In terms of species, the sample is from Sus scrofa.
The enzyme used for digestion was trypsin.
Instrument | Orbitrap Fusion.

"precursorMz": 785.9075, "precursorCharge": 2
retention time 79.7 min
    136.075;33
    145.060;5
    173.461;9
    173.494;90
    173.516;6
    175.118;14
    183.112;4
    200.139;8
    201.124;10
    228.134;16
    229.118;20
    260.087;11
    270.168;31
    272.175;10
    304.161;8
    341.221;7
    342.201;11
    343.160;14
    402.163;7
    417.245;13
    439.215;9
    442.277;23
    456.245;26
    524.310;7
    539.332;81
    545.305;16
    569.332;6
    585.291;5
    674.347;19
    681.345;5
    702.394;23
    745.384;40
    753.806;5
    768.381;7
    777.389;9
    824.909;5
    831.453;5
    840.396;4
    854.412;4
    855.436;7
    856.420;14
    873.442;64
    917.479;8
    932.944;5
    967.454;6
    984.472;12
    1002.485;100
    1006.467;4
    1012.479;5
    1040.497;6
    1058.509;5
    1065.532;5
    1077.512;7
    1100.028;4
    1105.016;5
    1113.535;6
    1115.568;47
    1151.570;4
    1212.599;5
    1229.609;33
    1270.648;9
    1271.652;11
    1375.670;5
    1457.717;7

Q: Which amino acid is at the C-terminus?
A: Arginine (R)

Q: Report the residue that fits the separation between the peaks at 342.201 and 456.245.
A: Measured gap 114.044 versus residue mass 114.043: a match to asparagine (N).

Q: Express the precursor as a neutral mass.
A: 1569.800 Da; that is (m/z − 1.00728) times 2.

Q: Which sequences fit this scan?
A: IDLNLEQAEQLER
Est. probability: 99%
Competing matches: none

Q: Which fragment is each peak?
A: 175.118 is y1 | 200.139 is int. LN-28 | 201.124 is a2 | 228.134 is int. LN | 229.118 is b2 | 304.161 is y2 | 341.221 is int. LNL | 342.201 is b3 | 343.160 is int. DLN | 417.245 is y3 | 439.215 is b4-17 | 456.245 is b4 | 545.305 is y4 | 569.332 is b5 | 674.347 is y5 | 681.345 is b6-17 | 745.384 is y6 | 777.389 is parent-17^2 | 855.436 is y7-18 | 856.420 is y7-17 | 873.442 is y7 | 984.472 is y8-18 | 1002.485 is y8 | 1115.568 is y9 | 1229.609 is y10 | 1457.717 is y12

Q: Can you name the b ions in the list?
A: b2, b3, b4 and b5.

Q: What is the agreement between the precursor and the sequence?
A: The expected m/z is 785.9072, making the error +0.4 ppm.

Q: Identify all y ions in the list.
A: y1, y2, y3, y4, y5, y6, y7, y8, y9, y10 and y12.

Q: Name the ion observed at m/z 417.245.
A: Identity of m/z 417.245: y3 - the last 3 residues (LER), charge 1+.